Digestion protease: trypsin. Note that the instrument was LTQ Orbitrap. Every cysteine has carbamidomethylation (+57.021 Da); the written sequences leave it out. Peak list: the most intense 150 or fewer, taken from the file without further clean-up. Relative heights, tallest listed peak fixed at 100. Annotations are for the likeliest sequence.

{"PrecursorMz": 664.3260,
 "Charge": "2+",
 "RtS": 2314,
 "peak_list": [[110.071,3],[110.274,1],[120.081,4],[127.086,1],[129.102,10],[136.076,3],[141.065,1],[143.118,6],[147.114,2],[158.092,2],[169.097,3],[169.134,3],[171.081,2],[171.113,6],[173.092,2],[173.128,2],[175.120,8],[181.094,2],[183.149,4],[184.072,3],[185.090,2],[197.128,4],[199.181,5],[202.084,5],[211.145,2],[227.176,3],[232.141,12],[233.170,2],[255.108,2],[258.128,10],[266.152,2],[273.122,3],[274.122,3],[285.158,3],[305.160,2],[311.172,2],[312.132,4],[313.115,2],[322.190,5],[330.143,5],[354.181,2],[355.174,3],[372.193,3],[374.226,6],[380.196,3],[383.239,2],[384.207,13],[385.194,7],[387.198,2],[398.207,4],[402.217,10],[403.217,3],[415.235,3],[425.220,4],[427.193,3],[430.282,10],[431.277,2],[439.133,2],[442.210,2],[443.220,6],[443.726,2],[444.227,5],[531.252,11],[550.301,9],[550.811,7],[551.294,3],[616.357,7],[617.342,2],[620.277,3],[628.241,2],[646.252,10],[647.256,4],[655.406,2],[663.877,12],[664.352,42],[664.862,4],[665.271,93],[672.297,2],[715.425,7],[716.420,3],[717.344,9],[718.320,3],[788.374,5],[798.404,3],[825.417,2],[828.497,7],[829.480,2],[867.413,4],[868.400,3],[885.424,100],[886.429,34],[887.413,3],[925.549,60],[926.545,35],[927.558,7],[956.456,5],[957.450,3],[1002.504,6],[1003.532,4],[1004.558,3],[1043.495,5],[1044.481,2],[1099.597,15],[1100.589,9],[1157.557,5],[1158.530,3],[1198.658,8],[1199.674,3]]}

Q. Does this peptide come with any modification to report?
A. No, there is none to report.

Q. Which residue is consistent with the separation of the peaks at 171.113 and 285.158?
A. The spacing comes out at 114.045. That corresponds to asparagine (N), residue mass 114.043.

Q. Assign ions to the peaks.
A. 175.120 (y1) | 232.141 (y2) | 531.252 (y5) | 717.344 (y6) | 788.374 (y7) | 885.424 (y8) | 956.456 (y9) | 1043.495 (y10) | 1157.557 (y11) | 171.113 (b2) | 285.158 (b3) | 372.193 (b4) | 443.220 (b5) | 158.092 (y1-NH3) | 330.143 (y3-NH3) | 427.193 (y4-NH3) | 868.400 (y8-NH3) | 354.181 (b4-H2O) | 425.220 (b5-H2O) | 867.413 (b9-NH3) | 143.118 (a2) | 255.108 (internal-NSA-H2O) | 273.122 (internal-NSA) | 442.210 (internal-PAWS) | 886.429 (y8 isotope)

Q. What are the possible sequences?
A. GINSAPAWSPDGR, probability 0.99

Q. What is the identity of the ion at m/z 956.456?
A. Assignment for m/z 956.456: y9, i.e. the last 9 residues (APAWSPDGR), charge 1+.

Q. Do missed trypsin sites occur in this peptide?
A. Zero missed sites.